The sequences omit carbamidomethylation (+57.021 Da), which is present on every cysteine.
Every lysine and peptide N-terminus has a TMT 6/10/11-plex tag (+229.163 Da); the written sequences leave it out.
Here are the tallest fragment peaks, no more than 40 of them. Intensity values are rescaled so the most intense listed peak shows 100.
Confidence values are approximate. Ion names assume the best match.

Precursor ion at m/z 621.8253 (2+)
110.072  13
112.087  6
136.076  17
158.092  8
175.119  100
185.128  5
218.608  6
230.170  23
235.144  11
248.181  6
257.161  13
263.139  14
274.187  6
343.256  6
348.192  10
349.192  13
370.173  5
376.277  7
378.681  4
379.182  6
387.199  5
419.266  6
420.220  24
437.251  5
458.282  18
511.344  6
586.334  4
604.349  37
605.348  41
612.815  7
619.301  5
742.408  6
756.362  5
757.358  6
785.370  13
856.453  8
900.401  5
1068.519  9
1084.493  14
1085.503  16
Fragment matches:
- 175.12: y1+ +R
- 387.20: y3+ +PD
- 785.37: y6+ +FHN
- 900.40: y7+ +D
- 343.26: b1+ +I
- 458.28: b2+ +D
- 605.35: b3+ +F
- 742.41: b4+ +H
- 856.45: b5+ +N
- 158.09: y1-NH3+
- 370.17: y3-NH3+
- 420.22: b5-NH3++
- 612.82: precursor-H2O++
- 110.07: Imm-H
- 112.09: Imm-R-NH3
- 230.17: cleaved tag
Peptide call: IDFHNPDR (99%)
Chemical formula: C52[13C]4H84N15[15N]O16; Calculated mass: 1241.6356 Da; Source protein: Guanine nucleotide-binding protein G(z) subunit alpha (Gnaz, P19627); Precursor neutral mass: 1241.636 Da; Residues whose order the peaks leave open: P6-D7

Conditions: Organism(s): Rattus norvegicus. Sample details: material: adenohypophysis; multiplexed conditions: negative control and GnRH (gonadorelin) treated. Protease for the digest: trypsin. Run on Q Exactive HF, fragmented with HCD.